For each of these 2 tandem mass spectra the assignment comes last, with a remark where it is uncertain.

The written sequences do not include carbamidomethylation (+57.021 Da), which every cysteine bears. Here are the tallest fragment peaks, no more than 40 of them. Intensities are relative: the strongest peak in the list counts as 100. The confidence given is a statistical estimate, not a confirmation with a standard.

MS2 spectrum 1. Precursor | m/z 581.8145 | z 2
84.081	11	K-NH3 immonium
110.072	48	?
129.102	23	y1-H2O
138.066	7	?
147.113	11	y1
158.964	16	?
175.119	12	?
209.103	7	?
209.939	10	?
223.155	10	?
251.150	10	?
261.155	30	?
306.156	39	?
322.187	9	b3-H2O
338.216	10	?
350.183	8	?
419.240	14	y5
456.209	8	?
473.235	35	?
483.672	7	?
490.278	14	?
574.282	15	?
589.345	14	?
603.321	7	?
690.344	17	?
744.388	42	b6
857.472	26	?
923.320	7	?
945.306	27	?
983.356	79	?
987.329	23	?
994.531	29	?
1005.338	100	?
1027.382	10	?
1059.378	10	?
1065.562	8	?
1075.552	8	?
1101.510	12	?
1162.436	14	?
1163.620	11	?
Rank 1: ELPRTFGGGTK (confidence 0.60) or something unlisted (confidence 0.40)

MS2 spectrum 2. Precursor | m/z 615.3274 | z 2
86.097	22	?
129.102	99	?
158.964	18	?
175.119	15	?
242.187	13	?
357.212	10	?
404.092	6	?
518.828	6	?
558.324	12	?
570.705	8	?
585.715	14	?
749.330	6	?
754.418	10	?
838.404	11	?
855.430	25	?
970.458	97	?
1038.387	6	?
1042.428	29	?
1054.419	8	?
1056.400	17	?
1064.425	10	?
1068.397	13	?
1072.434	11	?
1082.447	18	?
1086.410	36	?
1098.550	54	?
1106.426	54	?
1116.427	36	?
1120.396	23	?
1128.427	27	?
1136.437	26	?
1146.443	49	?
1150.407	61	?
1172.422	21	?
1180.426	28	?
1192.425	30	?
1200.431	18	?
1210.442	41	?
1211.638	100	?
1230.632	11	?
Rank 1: none found

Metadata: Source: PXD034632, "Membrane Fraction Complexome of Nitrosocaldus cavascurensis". The sample was taken from Candidatus Nitrosocaldus cavascurensis. The protease here was trypsin. MS instrument: Q Exactive HF. Fragment m/z values are singly charged equivalents where a charge could be assigned, and as recorded otherwise.